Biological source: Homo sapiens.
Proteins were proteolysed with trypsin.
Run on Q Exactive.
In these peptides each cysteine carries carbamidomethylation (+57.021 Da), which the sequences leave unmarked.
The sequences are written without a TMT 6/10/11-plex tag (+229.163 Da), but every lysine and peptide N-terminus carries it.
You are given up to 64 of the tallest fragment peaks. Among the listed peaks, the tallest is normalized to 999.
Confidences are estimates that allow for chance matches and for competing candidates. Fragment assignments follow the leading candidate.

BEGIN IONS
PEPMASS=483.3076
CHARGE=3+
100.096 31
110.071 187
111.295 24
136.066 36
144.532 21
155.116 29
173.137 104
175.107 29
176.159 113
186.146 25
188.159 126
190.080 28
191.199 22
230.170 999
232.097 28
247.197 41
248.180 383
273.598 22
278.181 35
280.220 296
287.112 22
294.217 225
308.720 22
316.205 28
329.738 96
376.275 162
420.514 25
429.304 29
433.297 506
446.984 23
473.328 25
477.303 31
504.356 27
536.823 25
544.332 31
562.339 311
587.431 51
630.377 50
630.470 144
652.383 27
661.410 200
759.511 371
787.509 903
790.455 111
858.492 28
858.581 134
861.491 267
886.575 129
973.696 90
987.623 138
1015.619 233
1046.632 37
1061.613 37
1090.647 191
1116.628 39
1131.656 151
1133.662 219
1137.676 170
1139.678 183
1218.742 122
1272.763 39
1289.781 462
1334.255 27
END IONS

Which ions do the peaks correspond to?
230.17	cleaved tag
294.22	b1++
329.74	b2++
376.28	y1
433.30	y2
477.30	precursor-H2O+++
536.82	b6++
544.33	y3-H2O
562.34	y3
587.43	b1
630.47	a2
661.41	y4
759.51	a3
787.51	b3
790.46	y5
858.58	a4
861.49	y6
886.58	b4
987.62	a5
1015.62	b5

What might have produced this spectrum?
{"KAEVEGK": "99%"}

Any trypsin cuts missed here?
1 missed, following K1.